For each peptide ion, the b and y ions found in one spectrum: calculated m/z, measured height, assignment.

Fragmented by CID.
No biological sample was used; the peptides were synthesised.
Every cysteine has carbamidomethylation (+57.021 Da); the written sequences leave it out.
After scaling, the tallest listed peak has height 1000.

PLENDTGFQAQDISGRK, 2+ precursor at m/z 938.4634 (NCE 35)
(303.214,10) (y2); (340.187,90) (b3); (360.235,60) (y3); (437.741,20) (y8++); (447.267,260) (y4);
(454.230,90) (b4); (560.352,580) (y5); (569.257,520) (b5); (603.815,20) (y11++); (654.339,220) (y12++);
(670.304,40) (b6); (675.378,330) (y6); (711.852,40) (y13++); (727.326,30) (b7); (768.874,430) (y14++);
(803.437,250) (y7); (833.395,440) (y15++); (865.411,290) (b16++); (874.394,1000) (b8); (889.937,220) (y16++);
(1002.533,410) (y9); (1073.490,80) (b10); (1149.601,180) (y10); (1201.548,80) (b11); (1206.623,480) (y11);
(1307.670,1000) (y12); (1316.575,400) (b12); (1422.697,150) (y13); (1429.659,90) (b13); (1516.691,30) (b14);
(1536.740,150) (y14); (1665.783,60) (y15)

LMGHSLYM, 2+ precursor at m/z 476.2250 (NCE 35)
(150.058,270) (y1); (245.132,50) (b2); (313.122,360) (y2); (401.699,210) (b7++); (419.683,90) (y7++);
(426.206,20) (y3); (439.212,50) (b4); (513.238,20) (y4); (526.244,20) (b5); (639.328,400) (b6);
(707.318,270) (y6); (802.392,1000) (b7); (838.359,50) (y7)

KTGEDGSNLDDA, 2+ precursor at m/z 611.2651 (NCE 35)
(205.082,140) (y2); (230.150,30) (b2); (320.109,140) (y3); (416.214,120) (b4); (433.193,80) (y4);
(451.714,160) (b9++); (509.228,260) (b10++); (531.241,170) (b5); (547.236,110) (y5); (566.741,1000) (b11++);
(588.262,100) (b6); (634.268,20) (y6); (675.294,160) (b7); (691.289,80) (y7); (789.337,280) (b8);
(806.316,100) (y8); (902.421,620) (b9); (992.380,40) (y10); (1017.448,590) (b10); (1132.475,20) (b11)

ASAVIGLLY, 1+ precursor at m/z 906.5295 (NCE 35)
(329.182,20) (b4); (442.266,60) (b5); (499.287,90) (b6); (578.355,110) (y5); (612.372,560) (b7);
(677.423,30) (y6); (725.456,1000) (b8); (748.460,10) (y7)

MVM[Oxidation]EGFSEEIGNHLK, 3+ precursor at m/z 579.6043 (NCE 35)
(231.116,50) (b2); (260.197,10) (y2); (341.206,20) (y6++); (378.152,30) (b3); (397.256,20) (y3);
(507.194,20) (b4); (511.299,20) (y4); (513.764,20) (y9++); (564.216,60) (b5); (568.320,130) (y5);
(615.809,90) (y11++); (680.331,210) (y12++); (681.404,90) (y6); (711.284,20) (b6); (739.308,10) (b13++);
(753.848,1000) (y13++); (795.850,10) (b14++); (803.383,220) (y14++); (810.447,30) (y7); (939.489,10) (y8);
(1026.521,10) (y9); (1056.401,20) (b9)

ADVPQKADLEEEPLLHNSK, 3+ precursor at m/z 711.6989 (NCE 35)
(286.140,21) (b3); (348.188,64) (y3); (404.737,234) (y7++); (469.259,64) (y8++); (485.247,149) (y4);
(511.251,21) (b5); (533.780,64) (y9++); (598.331,170) (y5); (639.346,43) (b6); (654.843,128) (y11++);
(663.315,64) (b12++); (747.875,64) (y13++); (768.383,21) (b14++); (808.468,596) (y7); (811.923,106) (y14++);
(825.410,106) (b8); (875.952,21) (y15++); (893.455,106) (b16++); (924.479,1000) (y16++); (937.510,85) (y8);
(938.494,85) (b9); (950.476,64) (b17++); (974.013,43) (y17++); (1066.553,64) (y9); (1067.537,106) (b10);
(1196.579,64) (b11); (1325.622,106) (b12)

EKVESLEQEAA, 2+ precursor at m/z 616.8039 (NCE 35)
(258.145,130) (b2); (290.135,130) (y3); (343.690,37) (b6++); (357.213,111) (b3); (418.193,352) (y4);
(472.240,74) (b8++); (486.256,481) (b4); (536.761,185) (b9++); (547.236,352) (y5); (552.283,241) (y10++);
(572.280,1000) (b10++); (573.288,204) (b5); (660.320,167) (y6); (686.372,278) (b6); (747.352,315) (y7);
(815.415,259) (b7); (876.395,93) (y8); (943.473,148) (b8); (975.463,130) (y9); (1072.516,204) (b9)

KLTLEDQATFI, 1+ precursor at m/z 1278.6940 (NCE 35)
(585.361,60) (b5); (700.388,260) (b6); (828.446,100) (b7); (899.483,290) (b8); (936.467,10) (y8);
(1000.531,390) (b9); (1037.515,10) (y9); (1147.599,1000) (b10)

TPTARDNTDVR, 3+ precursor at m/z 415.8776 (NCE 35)
(175.119,24) (y1); (199.108,181) (b2); (274.187,783) (y2); (321.664,24) (b6++); (371.193,24) (b4);
(378.685,60) (b7++); (389.214,96) (y3); (438.220,24) (y7++); (473.739,145) (y8++); (486.723,518) (b9++);
(490.262,24) (y4); (524.263,1000) (y9++); (572.789,277) (y10++); (604.305,24) (y5); (756.363,24) (b7)

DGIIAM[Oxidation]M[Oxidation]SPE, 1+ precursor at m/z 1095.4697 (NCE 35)
(470.261,12) (b5); (479.181,71) (y4); (617.296,141) (b6); (626.216,259) (y5); (697.253,506) (y6);
(764.332,259) (b7); (810.337,294) (y7); (851.364,1000) (b8); (923.421,82) (y8); (948.417,200) (b9);
(980.443,200) (y9)

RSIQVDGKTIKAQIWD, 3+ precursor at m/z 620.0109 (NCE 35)
(243.145,27) (b4++); (320.124,122) (y2); (357.224,41) (b3); (433.208,68) (y3); (437.245,14) (y7++);
(442.751,27) (b8++); (485.283,149) (b4); (487.769,41) (y8++); (493.275,95) (b9++); (549.817,149) (b10++);
(551.816,68) (y9++); (561.267,257) (y4); (580.327,311) (y10++); (584.352,162) (b5); (613.864,41) (b11++);
(632.304,27) (y5); (637.841,27) (y11++); (649.383,81) (b12++); (687.375,14) (y12++); (699.378,648) (b6);
(713.412,216) (b13++); (751.404,14) (y13++); (756.400,149) (b7); (760.399,122) (y6); (769.954,1000) (b14++);
(807.946,41) (y14++); (851.462,14) (y15++); (862.994,122) (b15++); (873.483,81) (y7); (884.495,108) (b8);
(974.531,149) (y8)